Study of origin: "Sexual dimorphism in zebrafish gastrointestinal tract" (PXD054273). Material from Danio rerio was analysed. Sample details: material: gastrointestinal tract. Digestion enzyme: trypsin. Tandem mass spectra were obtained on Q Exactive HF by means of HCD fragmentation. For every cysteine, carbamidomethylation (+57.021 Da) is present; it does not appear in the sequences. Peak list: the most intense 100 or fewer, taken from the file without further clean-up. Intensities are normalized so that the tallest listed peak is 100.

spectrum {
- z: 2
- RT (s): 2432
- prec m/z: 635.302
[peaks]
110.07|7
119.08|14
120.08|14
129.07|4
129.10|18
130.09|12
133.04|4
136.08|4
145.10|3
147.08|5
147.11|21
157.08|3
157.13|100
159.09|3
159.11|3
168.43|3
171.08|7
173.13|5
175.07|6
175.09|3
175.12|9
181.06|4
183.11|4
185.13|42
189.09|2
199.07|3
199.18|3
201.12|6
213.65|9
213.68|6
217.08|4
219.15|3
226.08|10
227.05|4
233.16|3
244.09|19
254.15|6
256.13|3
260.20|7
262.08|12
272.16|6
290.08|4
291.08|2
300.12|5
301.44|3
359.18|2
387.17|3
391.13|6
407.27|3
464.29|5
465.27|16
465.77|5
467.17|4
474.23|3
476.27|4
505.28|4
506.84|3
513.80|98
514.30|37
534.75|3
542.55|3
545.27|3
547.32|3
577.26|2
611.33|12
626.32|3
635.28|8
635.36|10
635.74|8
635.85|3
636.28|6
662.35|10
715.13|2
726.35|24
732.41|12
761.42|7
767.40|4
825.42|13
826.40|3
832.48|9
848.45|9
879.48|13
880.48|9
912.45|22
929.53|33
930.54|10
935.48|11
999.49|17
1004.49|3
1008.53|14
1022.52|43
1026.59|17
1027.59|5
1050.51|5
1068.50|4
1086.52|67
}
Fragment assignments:
120.08	immonium F
129.10	y(1)-H2O
130.09	y(1)-NH3
133.04	immonium C(cam)
147.11	y(1)
262.08	b(2)
391.13	b(3)
505.28	y(4)
732.41	y(7)
879.48	y(8)
880.48	y(8) M+1
1008.53	y(9)
What it could be:
1. TCEFGAVCVVK (good)
Mods: only the fixed ones
Backbone bonds with an ion: 5 of 10
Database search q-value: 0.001
Protein: Agrin (agrn, A0A8M9PKT2)
Organism: Danio rerio
Neutral mass: 1268.589 Da
Stretches of unproven order: T1-C2, G5-V7, C8-V10